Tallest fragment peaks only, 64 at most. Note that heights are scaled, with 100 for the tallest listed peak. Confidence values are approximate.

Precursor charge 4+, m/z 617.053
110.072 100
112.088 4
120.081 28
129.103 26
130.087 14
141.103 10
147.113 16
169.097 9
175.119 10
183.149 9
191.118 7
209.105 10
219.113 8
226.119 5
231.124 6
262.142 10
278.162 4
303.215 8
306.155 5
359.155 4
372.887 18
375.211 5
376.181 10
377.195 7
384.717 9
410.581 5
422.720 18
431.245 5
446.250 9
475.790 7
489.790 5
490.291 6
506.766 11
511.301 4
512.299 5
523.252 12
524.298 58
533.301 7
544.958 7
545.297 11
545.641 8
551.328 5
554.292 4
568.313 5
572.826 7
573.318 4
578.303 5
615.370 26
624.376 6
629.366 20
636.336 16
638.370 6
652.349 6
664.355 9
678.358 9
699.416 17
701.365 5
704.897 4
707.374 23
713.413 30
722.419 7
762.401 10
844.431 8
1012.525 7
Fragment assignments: y1 = 147.113, y2 = 262.142, y3 = 376.181, y4 = 523.252, y5 = 636.336, y6 = 707.374, y7 = 844.431, y7 2+ = 422.720, y9 = 1012.525, y9 2+ = 506.766, b3 = 375.211, b4 = 446.250, y1-H2O = 129.103, y1-NH3 = 130.087, y3-NH3 = 359.155, b7-H3PO4 2+ = 384.717, b9-H3PO4 2+ = 489.790, b12-H3PO4 2+ = 678.358, b14-H3PO4 2+ = 762.401, internal AP-CO = 141.103, internal AP = 169.097, internal FA-CO = 191.118, internal AH = 209.105, internal FA = 219.113, internal PAH = 306.155, internal PAHA = 377.195, imm H = 110.072, imm R-NH3 = 112.088, imm F = 120.081
Call: RFAAPS(+79.97)RPLS(+79.97)PLPAHALFNDK
Confidence in the match: near certain, 99%
PTMs: phosphorylation on S6 and phosphorylation on S10
Elemental formula: C106H167N31O33P2
Monoisotopic mass: 2464.1818 Da
Cleavages seen: 10 of 20
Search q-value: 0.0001
Species: Neurospora crassa
Measured neutral mass: 2464.183 Da
Stretches of unproven order: R1-A3, P5-L12, P13-A14

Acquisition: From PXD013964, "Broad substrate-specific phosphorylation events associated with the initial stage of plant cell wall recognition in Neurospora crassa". The material is from Neurospora crassa. Sample details: strain: FGSC 2489; genotype: wild type; medium: Vogel's salts, pre-grown on 2% sucrose; treatment: D-xylose; dose: 2 mM; time: 2 minute; extract: IMAC phosphopeptide enrichment. Cleaved with trypsin. Analysis was carried out on Q Exactive.